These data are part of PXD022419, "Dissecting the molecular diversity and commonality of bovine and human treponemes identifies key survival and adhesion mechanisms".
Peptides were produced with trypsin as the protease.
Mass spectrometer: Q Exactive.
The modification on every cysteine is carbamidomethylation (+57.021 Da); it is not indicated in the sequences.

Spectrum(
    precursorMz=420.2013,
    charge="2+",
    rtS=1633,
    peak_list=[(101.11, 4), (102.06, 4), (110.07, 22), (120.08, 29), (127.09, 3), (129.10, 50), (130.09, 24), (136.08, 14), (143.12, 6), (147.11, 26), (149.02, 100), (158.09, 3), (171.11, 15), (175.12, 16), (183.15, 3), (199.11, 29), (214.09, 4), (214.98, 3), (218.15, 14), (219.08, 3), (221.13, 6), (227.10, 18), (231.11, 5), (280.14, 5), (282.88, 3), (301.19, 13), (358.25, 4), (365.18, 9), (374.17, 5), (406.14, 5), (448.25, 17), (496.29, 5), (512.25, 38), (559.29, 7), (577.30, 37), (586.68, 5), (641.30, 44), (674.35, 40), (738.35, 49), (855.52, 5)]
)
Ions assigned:
  101.11 imm. K
  102.06 imm. E
  120.08 imm. F
  129.10 y1-H2O+
  130.09 y1-NH3+
  147.11 y1+
  171.11 a2+
  199.11 b2+
  218.15 y2+
  301.19 y3-CH4SO+
  365.18 y3+
  448.25 y4-CH4SO+
  512.25 y4+
  577.30 y5-CH4SO+
  641.30 y5+
  674.35 y6-CH4SO+
  738.35 y6+
Top hit: TPEFM[Oxidation]AK (confidence 99%)
Molecular formula: C37H58N8O12S; Calculated monoisotopic mass: 838.3895 Da; Mass error: -1.7 ppm; Matched intensity: 64%; Cleavages seen: 6 of 6; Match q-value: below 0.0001; Precursor neutral mass: 838.388 Da; Order not shown by the fragments: none